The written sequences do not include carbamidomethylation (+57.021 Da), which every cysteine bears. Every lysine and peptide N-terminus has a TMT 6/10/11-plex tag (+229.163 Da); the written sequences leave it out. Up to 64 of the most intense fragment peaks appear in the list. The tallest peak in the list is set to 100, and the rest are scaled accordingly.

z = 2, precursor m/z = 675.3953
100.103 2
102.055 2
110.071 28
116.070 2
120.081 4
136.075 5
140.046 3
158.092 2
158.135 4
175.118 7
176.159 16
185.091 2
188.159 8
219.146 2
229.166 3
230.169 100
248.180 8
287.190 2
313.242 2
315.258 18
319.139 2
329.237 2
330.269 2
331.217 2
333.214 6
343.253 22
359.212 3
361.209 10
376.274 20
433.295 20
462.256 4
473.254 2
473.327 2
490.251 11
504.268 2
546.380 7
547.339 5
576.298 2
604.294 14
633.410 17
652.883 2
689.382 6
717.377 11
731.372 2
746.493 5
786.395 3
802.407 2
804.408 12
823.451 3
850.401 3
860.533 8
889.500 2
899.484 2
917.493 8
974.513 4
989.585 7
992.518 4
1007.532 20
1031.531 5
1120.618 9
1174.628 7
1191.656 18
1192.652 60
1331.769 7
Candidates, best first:
  MENLSLGK (0.99)
PTMs: only the fixed ones
Formula: C53[13C]8H106N12[15N]2O17S
Calculated mass: 1348.7790 Da
Error: -2.2 ppm
Intensity explained: 48%
Backbone bonds with an ion: 7 of 7
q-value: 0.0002
From protein: Protein kinase domain-containing protein (NEMVEDRAFT_v1g194745, A7SYB5)
Species: Nematostella vectensis
Precursor neutral mass: 1348.776 Da
Stretches of unproven order: none
Interpreted peaks:
102.055 → imm E
230.169 → tag ion
333.214 → a1
361.209 → b1
376.274 → y1
433.295 → y2
462.256 → a2
490.251 → b2
546.380 → y3
576.298 → a3
604.294 → b3
633.410 → y4
689.382 → a4
717.377 → b4
746.493 → y5
786.395 → b5-18
804.408 → b5
860.533 → y6
889.500 → a6
899.484 → b6-18
917.493 → b6
974.513 → b7
989.585 → y7

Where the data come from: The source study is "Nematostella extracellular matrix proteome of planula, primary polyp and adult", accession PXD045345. Sample origin: Nematostella vectensis. Recorded for this sample: material: decellularized mesoglea (extracellular matrix). Proteins were digested with trypsin. Analysis was carried out on Q Exactive.